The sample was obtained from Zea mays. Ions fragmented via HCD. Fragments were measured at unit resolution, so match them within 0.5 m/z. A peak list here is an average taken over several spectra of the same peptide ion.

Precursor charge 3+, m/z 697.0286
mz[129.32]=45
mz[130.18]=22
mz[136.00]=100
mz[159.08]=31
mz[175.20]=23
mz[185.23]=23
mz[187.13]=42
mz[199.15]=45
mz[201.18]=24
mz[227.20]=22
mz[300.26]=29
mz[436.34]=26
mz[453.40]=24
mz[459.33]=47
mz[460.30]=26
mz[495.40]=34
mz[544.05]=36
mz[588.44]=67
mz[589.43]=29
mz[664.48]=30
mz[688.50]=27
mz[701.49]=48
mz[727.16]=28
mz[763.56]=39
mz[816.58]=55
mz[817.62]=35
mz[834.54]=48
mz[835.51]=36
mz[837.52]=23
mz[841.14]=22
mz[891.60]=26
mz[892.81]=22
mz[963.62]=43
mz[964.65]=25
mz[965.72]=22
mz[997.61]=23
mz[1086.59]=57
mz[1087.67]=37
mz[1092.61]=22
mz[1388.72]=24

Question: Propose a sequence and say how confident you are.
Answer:
1. DALVGHAVAYEFDIEVGRK 0.99

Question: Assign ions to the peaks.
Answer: 459.33 -> y4 | 588.44 -> y5 | 701.49 -> y6 | 816.58 -> y7 | 963.62 -> y8 | 1092.61 -> y9 | 187.13 -> b2 | 300.26 -> b3 | 664.48 -> b7 | 763.56 -> b8 | 834.54 -> b9 | 997.61 -> b10 | 1388.72 -> b13 | 159.08 -> a2 | 136.00 -> immonium Y | 589.43 -> y5 isotope | 964.65 -> y8 isotope

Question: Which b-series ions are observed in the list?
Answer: b2, b3, b7, b8, b9, b10 and b13.

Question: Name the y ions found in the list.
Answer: y4, y5, y6, y7, y8 and y9.

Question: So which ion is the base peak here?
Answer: It is immonium Y at m/z 136.00: the immonium ion of tyrosine.